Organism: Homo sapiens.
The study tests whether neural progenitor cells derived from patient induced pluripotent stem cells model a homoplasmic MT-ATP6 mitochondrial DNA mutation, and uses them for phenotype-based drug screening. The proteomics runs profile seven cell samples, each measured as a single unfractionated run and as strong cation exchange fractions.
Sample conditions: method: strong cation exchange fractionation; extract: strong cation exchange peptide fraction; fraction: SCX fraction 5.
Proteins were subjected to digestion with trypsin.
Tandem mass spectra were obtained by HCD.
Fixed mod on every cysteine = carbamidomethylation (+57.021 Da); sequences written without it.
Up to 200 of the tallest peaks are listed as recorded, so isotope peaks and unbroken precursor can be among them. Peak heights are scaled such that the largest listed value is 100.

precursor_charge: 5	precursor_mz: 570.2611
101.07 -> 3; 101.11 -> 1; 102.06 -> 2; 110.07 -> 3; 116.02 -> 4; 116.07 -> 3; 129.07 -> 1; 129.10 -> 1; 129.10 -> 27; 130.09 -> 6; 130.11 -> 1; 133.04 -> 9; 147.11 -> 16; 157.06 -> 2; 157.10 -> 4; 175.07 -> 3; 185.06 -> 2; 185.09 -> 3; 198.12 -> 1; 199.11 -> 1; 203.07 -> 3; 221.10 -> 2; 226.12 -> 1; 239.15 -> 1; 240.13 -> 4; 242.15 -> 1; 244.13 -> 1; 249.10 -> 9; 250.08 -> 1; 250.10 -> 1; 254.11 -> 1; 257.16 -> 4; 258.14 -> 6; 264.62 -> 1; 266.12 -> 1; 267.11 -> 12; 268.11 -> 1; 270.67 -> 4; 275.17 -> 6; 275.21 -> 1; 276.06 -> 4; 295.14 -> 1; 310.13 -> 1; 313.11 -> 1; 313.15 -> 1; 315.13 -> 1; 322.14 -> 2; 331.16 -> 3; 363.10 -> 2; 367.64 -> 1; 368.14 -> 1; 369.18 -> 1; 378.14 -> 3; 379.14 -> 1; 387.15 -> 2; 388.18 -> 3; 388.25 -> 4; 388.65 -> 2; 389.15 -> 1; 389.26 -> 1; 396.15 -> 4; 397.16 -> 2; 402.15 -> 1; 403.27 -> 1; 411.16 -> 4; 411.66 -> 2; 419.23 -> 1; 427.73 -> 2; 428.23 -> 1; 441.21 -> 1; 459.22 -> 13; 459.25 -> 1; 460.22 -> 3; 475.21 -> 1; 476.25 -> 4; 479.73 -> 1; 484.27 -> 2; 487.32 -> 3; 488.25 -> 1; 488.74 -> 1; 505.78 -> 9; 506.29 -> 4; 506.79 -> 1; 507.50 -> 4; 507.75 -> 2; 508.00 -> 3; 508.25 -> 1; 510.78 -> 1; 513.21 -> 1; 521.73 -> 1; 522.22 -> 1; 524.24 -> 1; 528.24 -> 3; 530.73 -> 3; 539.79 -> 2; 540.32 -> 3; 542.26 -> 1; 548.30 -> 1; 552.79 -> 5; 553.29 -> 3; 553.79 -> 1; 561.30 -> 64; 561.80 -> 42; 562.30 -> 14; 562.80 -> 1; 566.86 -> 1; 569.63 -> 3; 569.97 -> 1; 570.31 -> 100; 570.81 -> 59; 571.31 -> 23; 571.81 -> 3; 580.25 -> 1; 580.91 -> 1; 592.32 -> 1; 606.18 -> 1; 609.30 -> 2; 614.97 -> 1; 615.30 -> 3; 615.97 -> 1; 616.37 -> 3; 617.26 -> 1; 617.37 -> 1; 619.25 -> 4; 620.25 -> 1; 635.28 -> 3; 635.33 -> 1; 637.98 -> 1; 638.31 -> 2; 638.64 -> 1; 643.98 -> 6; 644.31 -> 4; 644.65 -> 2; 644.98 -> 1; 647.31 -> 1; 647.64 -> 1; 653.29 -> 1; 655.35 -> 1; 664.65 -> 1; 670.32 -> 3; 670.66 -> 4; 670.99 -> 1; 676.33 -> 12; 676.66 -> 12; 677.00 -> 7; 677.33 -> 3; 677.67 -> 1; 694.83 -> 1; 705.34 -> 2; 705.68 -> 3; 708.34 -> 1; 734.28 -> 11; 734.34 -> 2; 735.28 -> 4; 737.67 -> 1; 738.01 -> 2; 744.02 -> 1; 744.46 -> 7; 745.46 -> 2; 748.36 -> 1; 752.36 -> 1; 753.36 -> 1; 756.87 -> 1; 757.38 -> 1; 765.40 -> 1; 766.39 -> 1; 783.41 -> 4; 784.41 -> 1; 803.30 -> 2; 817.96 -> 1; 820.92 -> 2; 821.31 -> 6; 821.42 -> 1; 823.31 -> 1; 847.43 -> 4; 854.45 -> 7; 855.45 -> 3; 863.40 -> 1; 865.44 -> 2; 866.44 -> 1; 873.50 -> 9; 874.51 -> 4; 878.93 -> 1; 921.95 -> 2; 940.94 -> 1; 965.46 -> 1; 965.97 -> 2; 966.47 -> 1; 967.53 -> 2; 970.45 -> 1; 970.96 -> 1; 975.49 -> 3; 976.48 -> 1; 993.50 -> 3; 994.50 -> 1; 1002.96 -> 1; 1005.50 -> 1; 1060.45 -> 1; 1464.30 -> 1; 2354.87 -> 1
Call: KSDGACDSPSSDKENSSQIAQDHQKK - confident, 99%
Mods: only the fixed ones
Elemental formula: C112H183N37O48S
Theoretical neutral mass: 2846.2737 Da
Source protein: Tyrosine-protein kinase BAZ1B (BAZ1B, Q9UIG0)
Protein positions: 151-176
Neutral mass: 2846.269 Da
Stretches of unproven order: K1-D3, S11-D12, E14-N15
Ions assigned:
y1-H2O+	129.10
y1+	147.11
b5+	459.22
y18+++ M+1	676.66
y18+++	676.33
b7+	734.28
imm(C(cam))	133.04
y18+++ M+2	677.00
y7+	854.45
y1-NH3+	130.09
b8+	821.31
y17+++	643.98
y17+++ M+1	644.31
b8++	411.16
b6+	619.25
y6+	783.41
y4++	270.67
b7+ M+1	735.28
b4+	388.18
imm(H)	110.07
y19+++ M+1	705.68
imm(Q)	101.07
y18+++ M+3	677.33
y4+	540.32
b3+	331.16
b5+ M+1	460.22
y7+ M+1	855.45
y17+++ M+2	644.65
y8++	484.27
b8-H2O+	803.30
b8++ M+1	411.66
y9-NH3++	539.79
imm(E)	102.06
y14++	820.92
internal-CDS	363.10
y16++	921.95
y8+	967.53
y19+++	705.34
internal-DSPS	387.15
y17++ M+1	965.97
y7++	427.73
y3+	403.27
y14++ M+1	821.42
y2+	275.21
y11++	635.33
y13++ M+1	757.38
y1-H2O+ M+1	130.11
a1+	101.11
y5+	655.35
y17++	965.46
y13++	756.87
y6-H2O+	765.40
y7++ M+1	428.23
y17+++ M+3	644.98
parent-NH3^5	566.86
b5-H2O+	441.21
b8-H2O++	402.15
b2-NH3+	199.11
b6+ M+1	620.25
y6+ M+1	784.41
y9++	548.30
y13-NH3++	748.36
b6++	310.13
y16+++	614.97
y6-NH3+	766.39
b3-H2O+	313.15
y17++ M+2	966.47
b2-H2O+	198.12
internal-AQD	315.13
b7++	367.64